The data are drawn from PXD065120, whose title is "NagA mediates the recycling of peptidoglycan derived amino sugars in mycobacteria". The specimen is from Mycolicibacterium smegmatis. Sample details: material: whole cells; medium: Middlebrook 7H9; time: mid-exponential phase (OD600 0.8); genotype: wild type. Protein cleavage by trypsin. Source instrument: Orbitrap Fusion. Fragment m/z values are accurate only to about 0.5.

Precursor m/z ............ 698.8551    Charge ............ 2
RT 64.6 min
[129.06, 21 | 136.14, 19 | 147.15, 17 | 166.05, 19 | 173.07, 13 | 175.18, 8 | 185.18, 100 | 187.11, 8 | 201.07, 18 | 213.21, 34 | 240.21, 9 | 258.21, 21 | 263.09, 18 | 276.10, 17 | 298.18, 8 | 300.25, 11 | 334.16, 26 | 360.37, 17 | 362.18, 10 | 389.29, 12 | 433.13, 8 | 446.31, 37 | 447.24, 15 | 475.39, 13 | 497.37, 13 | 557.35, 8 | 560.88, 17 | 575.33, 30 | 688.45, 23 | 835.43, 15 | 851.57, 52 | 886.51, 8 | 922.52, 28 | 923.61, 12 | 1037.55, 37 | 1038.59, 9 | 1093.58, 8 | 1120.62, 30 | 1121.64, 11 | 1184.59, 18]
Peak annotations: 147.15 [y1 +K], 276.10 [y2 +E], 389.29 [y3 +L], 446.31 [y4 +G], 575.33 [y5 +E], 688.45 [y6 +L], 851.57 [y7 +Y], 922.52 [y8 +A], 1037.55 [y9 +D], 1184.59 [y10 +M(ox)], 213.21 [b2 +LV], 360.37 [b3 +M(ox)], 475.39 [b4 +D], 1121.64 [b10], 129.06 [y1-H2O], 258.21 [y2-H2O], 557.35 [y5-H2O], 185.18 [a2], 1093.58 [a10], 136.14 [imm(Y)], 923.61 [y8 iso1], 1038.59 [y9 iso1]
ID: LVM(ox)DAYLEGLEK - 99%
Chemical formula: C62H101N13O21S | Share of listed intensity explained: 68% | Backbone bonds with an ion: 10 of 11 | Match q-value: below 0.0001 | From protein: Transaldolase (tal, A0QWX9) | Location: 176-187 | Organism: Mycolicibacterium smegmatis | Measured neutral mass: 1395.696 Da | Order not shown by the fragments: L1-V2